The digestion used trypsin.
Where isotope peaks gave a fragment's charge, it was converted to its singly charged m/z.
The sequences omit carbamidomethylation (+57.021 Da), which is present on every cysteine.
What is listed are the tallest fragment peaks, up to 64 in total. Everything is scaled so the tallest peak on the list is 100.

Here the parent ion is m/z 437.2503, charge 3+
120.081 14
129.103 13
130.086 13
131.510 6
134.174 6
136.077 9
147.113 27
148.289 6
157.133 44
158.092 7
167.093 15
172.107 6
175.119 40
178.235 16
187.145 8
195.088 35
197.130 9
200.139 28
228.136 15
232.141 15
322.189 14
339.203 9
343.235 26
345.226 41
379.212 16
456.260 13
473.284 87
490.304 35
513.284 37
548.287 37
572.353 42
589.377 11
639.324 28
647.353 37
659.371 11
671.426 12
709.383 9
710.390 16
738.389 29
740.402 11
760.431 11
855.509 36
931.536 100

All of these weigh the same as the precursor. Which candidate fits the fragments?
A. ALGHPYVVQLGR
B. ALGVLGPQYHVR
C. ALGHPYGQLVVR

(A)
b and y ions matched: 10 for A, 1 for B and 5 for C.

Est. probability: 99%
Fragment matches: 175.12 = y1, 232.14 = y2, 345.23 = y3, 473.28 = y4, 572.35 = y5, 671.43 = y6, 931.54 = y8, 379.21 = b4, 639.32 = b6, 738.39 = b7, 158.09 = y1-NH3, 456.26 = y4-NH3, 157.13 = a2, 167.09 = GH-CO internal, 195.09 = GH internal, 200.14 = VQ-CO internal, 228.14 = VQ internal, 136.08 = immonium Y